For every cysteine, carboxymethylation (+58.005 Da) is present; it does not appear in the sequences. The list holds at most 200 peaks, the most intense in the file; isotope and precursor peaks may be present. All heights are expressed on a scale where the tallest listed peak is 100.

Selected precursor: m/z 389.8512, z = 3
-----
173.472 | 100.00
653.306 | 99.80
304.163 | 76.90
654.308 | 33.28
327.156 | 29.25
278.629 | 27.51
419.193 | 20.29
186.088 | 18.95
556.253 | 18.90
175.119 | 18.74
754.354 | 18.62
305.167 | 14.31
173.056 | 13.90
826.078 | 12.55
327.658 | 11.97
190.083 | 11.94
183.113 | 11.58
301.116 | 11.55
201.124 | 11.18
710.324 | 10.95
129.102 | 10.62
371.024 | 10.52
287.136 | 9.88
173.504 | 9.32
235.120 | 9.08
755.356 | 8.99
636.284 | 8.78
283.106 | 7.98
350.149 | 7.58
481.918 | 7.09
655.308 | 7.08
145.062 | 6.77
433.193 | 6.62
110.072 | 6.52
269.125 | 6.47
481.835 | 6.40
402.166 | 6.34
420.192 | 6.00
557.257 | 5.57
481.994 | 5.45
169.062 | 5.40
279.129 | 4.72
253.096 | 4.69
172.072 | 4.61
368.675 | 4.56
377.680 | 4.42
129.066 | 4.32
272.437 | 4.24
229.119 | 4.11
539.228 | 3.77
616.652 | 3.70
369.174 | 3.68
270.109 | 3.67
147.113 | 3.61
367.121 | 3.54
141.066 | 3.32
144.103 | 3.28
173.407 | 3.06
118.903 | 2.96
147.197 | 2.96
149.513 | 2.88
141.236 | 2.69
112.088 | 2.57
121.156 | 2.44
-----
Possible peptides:
1. LDGQTPHDER | very strong
Bonds covered: 7 of 9 | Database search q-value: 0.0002
Fragment matches:
- imm. H, 110.072
- imm. R-NH3, 112.088
- DG-CO internal, 145.062
- DG internal, 173.056
- y1, 175.119
- GQ internal, 186.088
- a2, 201.124
- b2, 229.119
- PH internal, 235.120
- HD internal, 253.096
- y4^2, 278.629
- y4^2 M+1, 279.129
- y2-NH3, 287.136
- DGQ internal, 301.116
- y2, 304.163
- y2 M+1, 305.167
- y5^2, 327.156
- y5^2 M+1, 327.658
- PHD internal, 350.149
- y6-H2O^2, 368.675
- y6-H2O^2 M+1, 369.174
- y6^2, 377.680
- y3-NH3, 402.166
- y3, 419.193
- y3 M+1, 420.192
- y7-NH3^2, 433.193
- y4-NH3, 539.228
- y4, 556.253
- y4 M+1, 557.257
- y5-NH3, 636.284
- y5, 653.306
- y5 M+1, 654.308
- y5 M+2, 655.308
- y6, 754.354
- y6 M+1, 755.356

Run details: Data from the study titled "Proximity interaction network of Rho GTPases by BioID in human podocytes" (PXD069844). Organism: Homo sapiens. Enzymatic digestion was performed using trypsin. The instrument in this experiment was Orbitrap Fusion.